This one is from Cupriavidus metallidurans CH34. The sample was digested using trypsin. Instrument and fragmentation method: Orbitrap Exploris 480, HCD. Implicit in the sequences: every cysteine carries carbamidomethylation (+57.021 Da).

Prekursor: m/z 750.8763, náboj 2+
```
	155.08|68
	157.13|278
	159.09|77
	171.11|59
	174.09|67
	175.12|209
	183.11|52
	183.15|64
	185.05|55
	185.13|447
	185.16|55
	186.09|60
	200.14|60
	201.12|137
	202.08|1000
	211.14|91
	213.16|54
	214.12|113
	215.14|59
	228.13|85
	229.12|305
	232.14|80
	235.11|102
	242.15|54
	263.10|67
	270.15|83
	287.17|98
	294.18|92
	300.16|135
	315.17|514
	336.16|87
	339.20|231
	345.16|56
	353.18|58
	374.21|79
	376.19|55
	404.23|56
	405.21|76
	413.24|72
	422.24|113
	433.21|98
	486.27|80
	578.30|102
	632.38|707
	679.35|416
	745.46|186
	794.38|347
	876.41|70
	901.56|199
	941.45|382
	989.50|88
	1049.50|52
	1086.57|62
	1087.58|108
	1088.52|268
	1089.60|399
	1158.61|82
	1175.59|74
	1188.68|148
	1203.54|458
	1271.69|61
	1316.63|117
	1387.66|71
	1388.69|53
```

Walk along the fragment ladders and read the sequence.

The 2+ precursor ion, m/z 750.8763, has neutral mass 1499.738 Da.

In the y series, reading runs from the C-terminus and begins at water plus a proton (19.018):
y1 175.12: +156.10 = R
y2 232.14: +57.02 = G
y4 374.21: +142.07 = tentatively A + A
y6 578.30: +204.09 = maybe F + G; order not shown
y7 679.35: +101.05 = T
y8 794.38: +115.03 = D
y9 941.45: +147.07 = F
y10 1088.52: +147.07 = F
y11 1203.54: +115.02 = D
y12 1316.63: +113.09 = L/I
y13 1387.66: +71.03 = A
From the last y ion up to MH+: 113.09 = L/I

b ladder from the N-terminus, baseline proton = 1.007:
b2 185.13: +184.12 = maybe A + L/I; order not shown
b4 413.24: +228.11 = maybe D + L/I, or E + V, or M + P; order not shown

So far the sequence reads LALDFFDT[204.09 Da][142.07 Da]GR, with masses in place of the unread parts. Mass does not tell L from I, so L stands for either.

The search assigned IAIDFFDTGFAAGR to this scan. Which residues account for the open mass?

- GF: calculated 204.090, observed 204.09
- AA: calculated 142.074, observed 142.07
Whole peptide: calculated 1499.741 Da, measured 1499.738.

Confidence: near certain, 99%
Fragment assignments: {"157.13": "a2", "175.12": "y1", "185.13": "b2", "232.14": "y2", "300.16": "internal AID", "374.21": "y4", "376.19": "internal IDF", "413.24": "b4", "578.30": "y6", "679.35": "y7", "794.38": "y8", "941.45": "y9", "1088.52": "y10", "1203.54": "y11", "1316.63": "y12", "1387.66": "y13"}